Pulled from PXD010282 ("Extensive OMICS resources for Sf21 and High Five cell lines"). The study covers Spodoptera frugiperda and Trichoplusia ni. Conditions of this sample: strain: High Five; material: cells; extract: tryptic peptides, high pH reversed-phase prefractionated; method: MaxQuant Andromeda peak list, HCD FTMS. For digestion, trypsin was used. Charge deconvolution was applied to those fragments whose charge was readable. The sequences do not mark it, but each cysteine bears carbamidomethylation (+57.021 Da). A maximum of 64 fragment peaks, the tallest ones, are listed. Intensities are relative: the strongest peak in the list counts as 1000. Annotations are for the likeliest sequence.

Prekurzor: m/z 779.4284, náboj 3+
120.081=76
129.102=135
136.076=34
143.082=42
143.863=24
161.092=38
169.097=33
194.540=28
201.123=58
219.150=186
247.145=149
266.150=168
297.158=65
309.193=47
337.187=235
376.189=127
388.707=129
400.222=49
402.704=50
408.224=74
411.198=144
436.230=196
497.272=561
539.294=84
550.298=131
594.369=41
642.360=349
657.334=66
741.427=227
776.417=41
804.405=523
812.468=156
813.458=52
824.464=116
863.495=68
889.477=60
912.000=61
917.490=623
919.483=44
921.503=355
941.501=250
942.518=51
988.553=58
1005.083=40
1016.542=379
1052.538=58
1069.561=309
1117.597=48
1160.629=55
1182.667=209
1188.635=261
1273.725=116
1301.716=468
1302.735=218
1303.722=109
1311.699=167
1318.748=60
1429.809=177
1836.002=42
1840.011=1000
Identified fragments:
ion	m/z
y2+	161.092
y5+	400.222
y6+	497.272
b2+	201.123
b6+	657.334
b7+	804.405
b7++	402.704
b8+	917.490
b9+	1016.542
b10+	1117.597
b11+	1188.635
b12+	1301.716
b13+	1429.809
b16++	863.495
b17+	1840.011
y2-H2O+	143.082
y14-H2O+	1302.735
y14-NH3+	1303.722
b10-H2O++	550.298
b12-H2O++	642.360
b17-NH3++	912.000
a9+	988.553
a12+	1273.725
int(PA)	169.097
int(PPA)	266.150
int(PAQ)	297.158
int(PPAA)	337.187
int(PPAAA)	408.224
int(PAQN)	411.198
Imm-F	120.081
Peptide: SIRDANFIVTAIKPAQNPPAAAA (firm, 99%)
Calculated mass: 2335.2648 Da
Precursor error: -0.6 ppm
Matched intensity: 64%
Taxon: Trichoplusia ni
Neutral mass: 2335.263 Da
Order not shown by the fragments: S1-I2, R3-N6, P14-Q16, P19-A21